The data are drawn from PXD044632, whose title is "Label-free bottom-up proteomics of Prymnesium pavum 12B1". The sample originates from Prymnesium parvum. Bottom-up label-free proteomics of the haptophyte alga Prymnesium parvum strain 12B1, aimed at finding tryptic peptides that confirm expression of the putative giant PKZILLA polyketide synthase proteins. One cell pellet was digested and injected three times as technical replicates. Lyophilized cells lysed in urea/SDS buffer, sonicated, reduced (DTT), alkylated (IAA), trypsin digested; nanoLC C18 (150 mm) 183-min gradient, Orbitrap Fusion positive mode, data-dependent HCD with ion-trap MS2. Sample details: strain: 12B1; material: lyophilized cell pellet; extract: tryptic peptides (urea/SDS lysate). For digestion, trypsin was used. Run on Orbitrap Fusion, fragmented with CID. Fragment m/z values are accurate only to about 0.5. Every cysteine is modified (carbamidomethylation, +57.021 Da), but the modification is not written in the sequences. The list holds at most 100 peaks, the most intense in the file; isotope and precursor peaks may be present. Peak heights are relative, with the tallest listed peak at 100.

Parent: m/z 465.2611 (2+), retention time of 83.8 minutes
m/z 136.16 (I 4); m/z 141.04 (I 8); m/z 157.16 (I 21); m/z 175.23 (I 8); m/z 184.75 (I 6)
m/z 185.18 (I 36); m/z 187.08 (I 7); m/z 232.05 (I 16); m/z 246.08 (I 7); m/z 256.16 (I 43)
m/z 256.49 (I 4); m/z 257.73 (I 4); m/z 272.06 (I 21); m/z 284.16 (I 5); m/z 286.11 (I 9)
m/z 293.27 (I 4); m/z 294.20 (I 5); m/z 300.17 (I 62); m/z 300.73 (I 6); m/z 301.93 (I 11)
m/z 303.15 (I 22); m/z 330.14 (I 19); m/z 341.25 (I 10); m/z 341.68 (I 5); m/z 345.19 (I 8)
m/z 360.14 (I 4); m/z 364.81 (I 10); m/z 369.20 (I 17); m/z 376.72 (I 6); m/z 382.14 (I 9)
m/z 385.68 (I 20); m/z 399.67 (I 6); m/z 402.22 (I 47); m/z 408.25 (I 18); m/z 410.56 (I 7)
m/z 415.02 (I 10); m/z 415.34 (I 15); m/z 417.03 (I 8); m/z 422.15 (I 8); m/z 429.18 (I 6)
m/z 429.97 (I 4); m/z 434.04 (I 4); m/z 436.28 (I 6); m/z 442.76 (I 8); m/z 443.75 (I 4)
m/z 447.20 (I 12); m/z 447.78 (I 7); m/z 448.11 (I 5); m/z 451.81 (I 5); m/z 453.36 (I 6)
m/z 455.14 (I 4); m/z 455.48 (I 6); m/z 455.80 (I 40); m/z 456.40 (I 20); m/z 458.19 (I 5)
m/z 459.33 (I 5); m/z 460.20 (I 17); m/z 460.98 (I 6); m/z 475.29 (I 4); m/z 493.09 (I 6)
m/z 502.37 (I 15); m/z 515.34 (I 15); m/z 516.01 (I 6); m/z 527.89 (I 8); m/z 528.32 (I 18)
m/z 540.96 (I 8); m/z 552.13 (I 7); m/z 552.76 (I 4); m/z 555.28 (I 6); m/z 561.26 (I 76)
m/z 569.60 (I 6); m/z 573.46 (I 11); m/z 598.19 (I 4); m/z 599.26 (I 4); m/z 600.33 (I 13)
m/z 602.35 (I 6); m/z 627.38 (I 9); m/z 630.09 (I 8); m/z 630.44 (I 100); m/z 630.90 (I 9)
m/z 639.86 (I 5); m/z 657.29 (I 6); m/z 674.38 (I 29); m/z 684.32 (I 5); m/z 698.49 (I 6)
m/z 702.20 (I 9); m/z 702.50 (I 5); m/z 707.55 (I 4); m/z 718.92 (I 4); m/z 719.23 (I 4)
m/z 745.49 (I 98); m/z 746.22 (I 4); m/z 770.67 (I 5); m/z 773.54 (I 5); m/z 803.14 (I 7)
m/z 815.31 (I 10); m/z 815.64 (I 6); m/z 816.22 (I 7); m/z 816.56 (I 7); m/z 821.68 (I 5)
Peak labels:
157.16 → y1-18
175.23 → y1
232.05 → y2
286.11 → y3-17
300.17 → b2
303.15 → y3
402.22 → y4
415.34 → b3
455.80 → p-18(2+)
515.34 → y5
528.32 → b4
627.38 → b5
630.44 → y6
698.49 → b6
Ranking:
1. LWDLVAGR	0.99
Elemental formula: C43H68N12O11; Theoretical neutral mass: 928.5131 Da; Precursor mass error: -5.8 ppm; Intensity explained: 30%; Protein: Pleiotropic regulator 1 (AB1Y20_006122, A0AB34J1P7); Protein positions: 287-294; Protein's organism: Prymnesium parvum; Observed mass: 928.508 Da; Order not fixed by the main ion series: L1-W2